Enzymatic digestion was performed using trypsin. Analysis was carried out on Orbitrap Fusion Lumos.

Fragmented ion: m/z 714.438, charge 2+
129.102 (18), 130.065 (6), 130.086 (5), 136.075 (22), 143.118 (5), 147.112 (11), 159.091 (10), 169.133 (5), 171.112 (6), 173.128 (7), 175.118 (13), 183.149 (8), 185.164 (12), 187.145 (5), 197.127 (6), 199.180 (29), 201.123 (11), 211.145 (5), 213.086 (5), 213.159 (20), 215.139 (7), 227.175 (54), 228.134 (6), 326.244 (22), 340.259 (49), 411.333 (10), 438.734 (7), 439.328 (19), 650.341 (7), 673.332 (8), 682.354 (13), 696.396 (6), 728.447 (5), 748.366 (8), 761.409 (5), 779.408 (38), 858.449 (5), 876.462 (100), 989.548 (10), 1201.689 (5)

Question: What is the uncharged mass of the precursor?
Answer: 1426.861 Da, which is the difference m/z − 1.00728 multiplied by 2.

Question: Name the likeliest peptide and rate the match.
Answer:
* IILVIPPPFYAGK, firm

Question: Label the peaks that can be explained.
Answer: y1-H2O at 129.102 | y1-NH3 at 130.086 | imm(Y) at 136.075 | y1 at 147.112 | internal IP-CO at 183.149 | internal LV-CO at 185.164 | a2 at 199.180 | internal IP at 211.145 | internal LV at 213.159 | b2 at 227.175 | internal ILV at 326.244 | b3 at 340.259 | a4 at 411.333 | y8++ at 438.734 | b4 at 439.328 | internal PPPFYA at 673.332 | y6 at 682.354 | y7 at 779.408 | y8 at 876.462 | y9 at 989.548 | y11 at 1201.689

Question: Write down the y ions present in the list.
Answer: y1, y6, y7, y8, y9 and y11.

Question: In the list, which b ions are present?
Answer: b2, b3 and b4.